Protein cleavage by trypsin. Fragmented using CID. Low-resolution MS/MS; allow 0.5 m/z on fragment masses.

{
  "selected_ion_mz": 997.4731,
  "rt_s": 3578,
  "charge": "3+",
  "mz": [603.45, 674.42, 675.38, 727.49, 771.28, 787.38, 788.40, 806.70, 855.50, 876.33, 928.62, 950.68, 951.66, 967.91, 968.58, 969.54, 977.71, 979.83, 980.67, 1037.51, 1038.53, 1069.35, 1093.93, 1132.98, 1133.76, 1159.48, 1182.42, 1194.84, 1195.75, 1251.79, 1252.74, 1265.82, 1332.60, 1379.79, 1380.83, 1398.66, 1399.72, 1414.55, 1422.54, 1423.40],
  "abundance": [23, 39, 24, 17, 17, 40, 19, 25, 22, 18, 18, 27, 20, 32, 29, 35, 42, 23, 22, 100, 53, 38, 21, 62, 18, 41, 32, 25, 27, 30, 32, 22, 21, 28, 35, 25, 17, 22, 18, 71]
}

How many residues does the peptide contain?
The peptide is 28 residues long.

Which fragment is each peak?
- 1037.51: y9
- 1132.98: y21^2
- 1038.53: y9 iso1
- 977.71: b19^2
- 1159.48: b22^2
- 787.38: y7
- 674.42: y6
- 969.54: b9
- 967.91: y18^2
- 1182.42: y22^2
- 1251.79: y11 or b24^2
- 1379.79: y12
- 950.68: y8
- 1194.84: b23^2
- 1398.66: b14
- 806.70: b16^2
- 603.45: y5
- 855.50: b8
- 1332.60: y25^2
- 951.66: y8 iso1
- 788.40: y7 iso1
- 1399.72: b14 iso1
- 727.49: b7

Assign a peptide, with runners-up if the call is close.
NVNNDAVQNSGDGLNVQDVSYIANENVK (confidence 0.99)

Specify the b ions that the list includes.
b7, b8, b9, b14, b16, b19, b22 and b23.

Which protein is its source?
Serine protease Do (SAMN02745229_03004, A0A1M6AQZ5, Butyrivibrio fibrisolvens), residues 9 to 36.